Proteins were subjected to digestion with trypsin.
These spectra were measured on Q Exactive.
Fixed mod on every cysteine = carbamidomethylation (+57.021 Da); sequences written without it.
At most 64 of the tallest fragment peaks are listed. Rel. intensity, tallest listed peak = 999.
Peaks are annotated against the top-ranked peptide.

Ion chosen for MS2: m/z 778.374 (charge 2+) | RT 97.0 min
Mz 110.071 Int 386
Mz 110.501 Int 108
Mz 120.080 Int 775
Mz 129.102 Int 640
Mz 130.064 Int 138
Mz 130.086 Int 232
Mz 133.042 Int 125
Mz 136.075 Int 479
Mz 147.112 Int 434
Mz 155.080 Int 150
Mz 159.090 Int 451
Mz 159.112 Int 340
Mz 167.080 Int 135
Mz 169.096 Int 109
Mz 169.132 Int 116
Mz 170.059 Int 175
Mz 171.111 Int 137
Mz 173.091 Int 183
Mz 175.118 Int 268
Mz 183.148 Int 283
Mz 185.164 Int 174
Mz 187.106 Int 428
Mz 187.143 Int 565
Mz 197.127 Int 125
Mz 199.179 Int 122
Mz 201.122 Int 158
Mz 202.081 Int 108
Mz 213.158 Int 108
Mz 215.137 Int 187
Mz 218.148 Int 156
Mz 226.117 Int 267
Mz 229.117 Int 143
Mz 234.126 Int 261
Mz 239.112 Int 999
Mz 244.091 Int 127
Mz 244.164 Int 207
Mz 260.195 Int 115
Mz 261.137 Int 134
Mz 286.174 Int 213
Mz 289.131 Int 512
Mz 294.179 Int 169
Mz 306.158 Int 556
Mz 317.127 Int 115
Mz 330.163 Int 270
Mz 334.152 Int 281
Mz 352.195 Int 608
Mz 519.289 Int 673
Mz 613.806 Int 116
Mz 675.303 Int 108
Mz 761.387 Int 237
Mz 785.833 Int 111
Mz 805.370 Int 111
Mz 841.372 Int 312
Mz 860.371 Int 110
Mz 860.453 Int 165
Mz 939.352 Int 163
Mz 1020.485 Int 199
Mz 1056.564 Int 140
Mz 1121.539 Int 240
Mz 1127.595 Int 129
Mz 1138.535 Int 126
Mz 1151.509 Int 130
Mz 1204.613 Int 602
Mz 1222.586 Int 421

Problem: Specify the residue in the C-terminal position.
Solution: K, lysine.

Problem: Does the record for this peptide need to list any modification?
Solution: No, none.

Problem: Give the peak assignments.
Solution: y1 = 147.112, y2 = 294.179, y4 = 519.289, y6 = 761.387, y7 = 860.453, y8 = 1020.485, y9 = 1121.539, y10 = 1222.586, b2 = 334.152, y1-H2O = 129.102, y1-NH3 = 130.086, a2 = 306.158, F immonium = 120.080, C(cam) immonium = 133.042, W immonium = 159.090

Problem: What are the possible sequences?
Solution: WFTTCVNQPQFK (prob. 99%)

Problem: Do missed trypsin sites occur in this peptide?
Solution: The peptide contains none.